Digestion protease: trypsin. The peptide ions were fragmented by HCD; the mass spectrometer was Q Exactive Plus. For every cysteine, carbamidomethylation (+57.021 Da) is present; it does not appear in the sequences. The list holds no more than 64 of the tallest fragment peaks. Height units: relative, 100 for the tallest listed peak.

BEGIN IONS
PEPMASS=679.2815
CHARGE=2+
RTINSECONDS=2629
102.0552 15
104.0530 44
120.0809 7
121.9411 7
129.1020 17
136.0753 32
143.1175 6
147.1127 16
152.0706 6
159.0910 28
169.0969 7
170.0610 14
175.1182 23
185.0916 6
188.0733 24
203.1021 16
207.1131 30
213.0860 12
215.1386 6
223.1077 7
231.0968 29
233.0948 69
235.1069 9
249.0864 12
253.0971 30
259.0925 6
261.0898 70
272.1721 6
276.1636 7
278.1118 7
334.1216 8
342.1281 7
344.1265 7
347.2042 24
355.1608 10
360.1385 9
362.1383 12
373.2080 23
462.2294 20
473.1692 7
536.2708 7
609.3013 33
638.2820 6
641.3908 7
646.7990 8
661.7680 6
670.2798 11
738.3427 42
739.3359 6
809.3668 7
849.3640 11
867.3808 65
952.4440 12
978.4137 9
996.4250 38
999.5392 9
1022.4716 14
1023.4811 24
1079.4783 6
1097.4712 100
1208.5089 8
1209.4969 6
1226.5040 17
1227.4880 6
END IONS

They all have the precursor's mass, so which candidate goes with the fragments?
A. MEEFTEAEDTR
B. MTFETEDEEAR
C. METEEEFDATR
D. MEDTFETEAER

C = METEEEFDATR. Looking at matched b and y ions, we get 5 for A, 5 for B, 12 for C and 4 for D.

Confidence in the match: 99%
Assigned peaks:
* 102.06 = E immonium
* 104.05 = M immonium
* 120.08 = F immonium
* 175.12 = y1
* 203.10 = internal-ET-CO
* 213.09 = internal-ET-H2O
* 231.10 = internal-ET
* 233.09 = a2
* 259.09 = internal-EE
* 261.09 = b2
* 276.16 = y2
* 342.13 = internal-ETE-H2O
* 344.13 = b3-H2O
* 347.20 = y3
* 360.14 = internal-ETE
* 362.14 = b3
* 462.23 = y4
* 473.17 = b4-H2O
* 609.30 = y5
* 670.28 = p-H2O++
* 738.34 = y6
* 849.36 = y7-H2O
* 867.38 = y7
* 978.41 = y8-H2O
* 996.43 = y8
* 1097.47 = y9
* 1208.51 = y10-H2O
* 1209.50 = y10-NH3
* 1226.50 = y10